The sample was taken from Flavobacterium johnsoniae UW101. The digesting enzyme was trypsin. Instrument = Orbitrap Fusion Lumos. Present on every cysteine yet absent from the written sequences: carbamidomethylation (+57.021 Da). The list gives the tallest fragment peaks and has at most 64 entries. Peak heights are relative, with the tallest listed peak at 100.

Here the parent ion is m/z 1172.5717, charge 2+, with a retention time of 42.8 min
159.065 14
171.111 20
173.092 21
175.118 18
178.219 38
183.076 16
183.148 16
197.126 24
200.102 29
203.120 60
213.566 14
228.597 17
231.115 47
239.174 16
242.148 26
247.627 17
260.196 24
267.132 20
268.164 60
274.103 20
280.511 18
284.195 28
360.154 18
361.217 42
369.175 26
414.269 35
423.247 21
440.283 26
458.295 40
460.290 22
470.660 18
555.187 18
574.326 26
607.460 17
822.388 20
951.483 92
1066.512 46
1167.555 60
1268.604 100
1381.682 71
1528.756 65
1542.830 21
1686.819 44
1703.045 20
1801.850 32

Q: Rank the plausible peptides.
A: VMAQLDGTFLTTDTFENVSVR (almost certain, 99%)

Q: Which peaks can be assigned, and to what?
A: y1+ at 175.118 | int. AQ at 200.102 | a2+ at 203.120 | b2+ at 231.115 | int. QL at 242.148 | int. DGT at 274.103 | y3+ at 361.217 | y5+ at 574.326 | y8+ at 951.483 | y9+ at 1066.512 | y10+ at 1167.555 | y11+ at 1268.604 | y12+ at 1381.682 | y13+ at 1528.756 | y15+ at 1686.819 | y16+ at 1801.850

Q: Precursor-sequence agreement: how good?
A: Taking 1172.5781 as the calculated m/z, the error equals -5.5 ppm.